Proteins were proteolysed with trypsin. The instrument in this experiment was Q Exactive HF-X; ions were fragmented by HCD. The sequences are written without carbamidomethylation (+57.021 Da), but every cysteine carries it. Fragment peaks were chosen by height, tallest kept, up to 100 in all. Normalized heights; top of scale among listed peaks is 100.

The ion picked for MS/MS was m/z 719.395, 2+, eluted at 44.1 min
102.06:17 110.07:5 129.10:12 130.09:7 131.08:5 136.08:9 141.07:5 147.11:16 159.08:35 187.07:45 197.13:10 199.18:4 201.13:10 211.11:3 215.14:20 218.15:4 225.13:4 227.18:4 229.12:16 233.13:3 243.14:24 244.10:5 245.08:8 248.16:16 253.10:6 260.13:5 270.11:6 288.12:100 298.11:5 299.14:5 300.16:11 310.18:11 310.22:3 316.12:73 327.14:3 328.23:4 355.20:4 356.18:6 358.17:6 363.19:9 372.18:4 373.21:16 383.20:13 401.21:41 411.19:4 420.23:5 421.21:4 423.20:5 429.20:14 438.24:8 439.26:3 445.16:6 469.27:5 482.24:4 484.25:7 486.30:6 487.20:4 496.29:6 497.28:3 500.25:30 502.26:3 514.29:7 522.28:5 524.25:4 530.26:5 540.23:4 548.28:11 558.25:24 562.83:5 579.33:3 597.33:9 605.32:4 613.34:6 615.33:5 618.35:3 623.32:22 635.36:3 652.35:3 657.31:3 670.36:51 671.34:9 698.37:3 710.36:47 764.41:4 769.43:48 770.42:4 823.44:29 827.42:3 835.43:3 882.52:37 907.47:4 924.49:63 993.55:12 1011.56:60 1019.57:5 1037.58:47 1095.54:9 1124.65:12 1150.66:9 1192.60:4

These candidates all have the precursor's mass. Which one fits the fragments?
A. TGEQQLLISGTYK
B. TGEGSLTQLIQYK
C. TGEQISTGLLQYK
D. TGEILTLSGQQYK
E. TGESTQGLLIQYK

Option D: TGEILTLSGQQYK. b and y ions that find a matching peak: 6 for A, 6 for B, 6 for C, 13 for D and 6 for E.

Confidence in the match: 0.99
Fragment annotation: {"b3": 288.12, "y8": 924.49, "y6": 710.36, "y9": 1037.58, "b4": 401.21, "b2": 159.08, "y7": 823.44, "y5": 623.32, "Imm-E": 102.06, "y1": 147.11, "a4": 373.21, "b4-H2O": 383.20, "y1-H2O": 129.10, "y2": 310.18, "internal GEI": 300.16, "b6-H2O": 597.33, "Imm-Y": 136.08, "y10": 1150.66, "y3": 438.24, "y1-NH3": 130.09, "b5": 514.29, "b3-H2O": 270.11, "a5": 486.30, "b5-H2O": 496.29, "b2-H2O": 141.07, "a3": 260.13, "a2": 131.08, "y3-H2O": 420.23, "y9-H2O": 1019.57, "internal ILT": 328.23, "y8-NH3": 907.47, "internal ILT-H2O": 310.22}